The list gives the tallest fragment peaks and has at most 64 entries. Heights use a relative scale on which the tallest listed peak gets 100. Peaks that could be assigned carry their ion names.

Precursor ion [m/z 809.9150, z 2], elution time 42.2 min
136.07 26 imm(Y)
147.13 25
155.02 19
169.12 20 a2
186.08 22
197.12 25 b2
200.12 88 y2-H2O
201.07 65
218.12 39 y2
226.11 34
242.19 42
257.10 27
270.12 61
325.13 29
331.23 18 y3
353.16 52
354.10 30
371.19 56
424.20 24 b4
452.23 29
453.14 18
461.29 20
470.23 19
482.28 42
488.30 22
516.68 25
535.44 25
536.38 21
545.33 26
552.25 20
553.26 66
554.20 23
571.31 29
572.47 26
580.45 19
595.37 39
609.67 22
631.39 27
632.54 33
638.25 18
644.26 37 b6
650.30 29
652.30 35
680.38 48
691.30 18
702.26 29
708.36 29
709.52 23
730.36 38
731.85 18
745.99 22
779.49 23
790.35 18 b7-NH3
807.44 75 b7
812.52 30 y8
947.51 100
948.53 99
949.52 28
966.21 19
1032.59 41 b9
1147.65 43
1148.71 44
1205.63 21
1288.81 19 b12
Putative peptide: VPNLGYYPQAGQIQA (confidence 0.99)
Modified residues: none
Chemical formula: C74H111N19O22
Explained intensity: 21%
Cleavages seen: 7 of 14
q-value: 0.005
Protein match: Uncharacterized protein (Ccel_2529, B8I692)
Residues: 705-719
Order not shown by the fragments: V1-P2, N3-L4, G5-Y6, P8-Q9, A10-Q12, Q14-A15

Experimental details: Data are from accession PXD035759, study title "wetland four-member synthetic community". The proteins underwent trypsin digestion. Run on LTQ Orbitrap Elite, fragmented with HCD. Fragment tolerance: 0.5 m/z.